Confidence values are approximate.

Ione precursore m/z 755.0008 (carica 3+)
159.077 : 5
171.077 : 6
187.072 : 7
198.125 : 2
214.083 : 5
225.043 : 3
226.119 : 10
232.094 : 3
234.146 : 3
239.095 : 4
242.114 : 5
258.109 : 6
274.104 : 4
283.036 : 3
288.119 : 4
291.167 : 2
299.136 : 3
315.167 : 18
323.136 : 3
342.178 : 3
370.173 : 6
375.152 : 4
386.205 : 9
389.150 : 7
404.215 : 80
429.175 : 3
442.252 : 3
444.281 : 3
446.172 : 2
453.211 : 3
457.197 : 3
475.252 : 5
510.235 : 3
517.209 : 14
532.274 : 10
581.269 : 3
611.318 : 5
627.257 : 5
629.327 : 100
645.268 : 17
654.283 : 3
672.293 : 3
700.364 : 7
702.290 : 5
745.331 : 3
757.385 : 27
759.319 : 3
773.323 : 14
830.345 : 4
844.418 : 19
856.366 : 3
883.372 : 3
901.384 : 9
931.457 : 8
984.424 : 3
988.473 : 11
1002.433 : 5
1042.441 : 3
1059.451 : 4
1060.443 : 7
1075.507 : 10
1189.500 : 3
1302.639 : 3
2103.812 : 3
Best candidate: GAP[Oxidation]GAM[Oxidation]GAQGATGESGSSGAPGAP[Oxidation]GSK
Match probability: 70%
Competing matches: nothing close
Neutral mass: 2261.981 Da
Assigned peaks: 159.08 = internal TG, 171.08 = internal P[Oxidation]G, 187.07 = internal GE, 214.08 = internal SGS-H2O, 226.12 = internal GAP, 232.09 = internal SGS, 234.15 = y2, 242.11 = b3, 258.11 = internal P[Oxidation]GS, 274.10 = internal GES, 288.12 = internal TGE, 291.17 = y3, 299.14 = b4, 315.17 = y7++, 342.18 = a5, 370.17 = b5, 375.15 = internal TGES, 386.21 = y4-H2O, 389.15 = internal P[Oxidation]GAM[Oxidation], 404.22 = y4, 446.17 = internal P[Oxidation]GAM[Oxidation]G, 453.21 = b6-CH4SO, 475.25 = y5, 510.24 = b7-CH4SO, 517.21 = b6, 532.27 = y6, 581.27 = b8-CH4SO, 611.32 = y7-H2O, 627.26 = b8-H2O, 629.33 = y7, 645.27 = b8, 700.36 = y8, 745.33 = a9, 757.39 = y9, 773.32 = b9, 830.35 = b10, 844.42 = y10, 883.37 = b11-H2O, 901.38 = b11, 931.46 = y11, 984.42 = b12-H2O, 988.47 = y12, 1002.43 = b12, 1059.45 = b13, 1075.51 = y13

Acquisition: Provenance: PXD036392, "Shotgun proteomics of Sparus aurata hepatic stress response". Sample: Sparus aurata. The sample: material: liver; trial: net handling; time: 45 days. Cleavage enzyme: trypsin. Acquisition instrument: Q Exactive.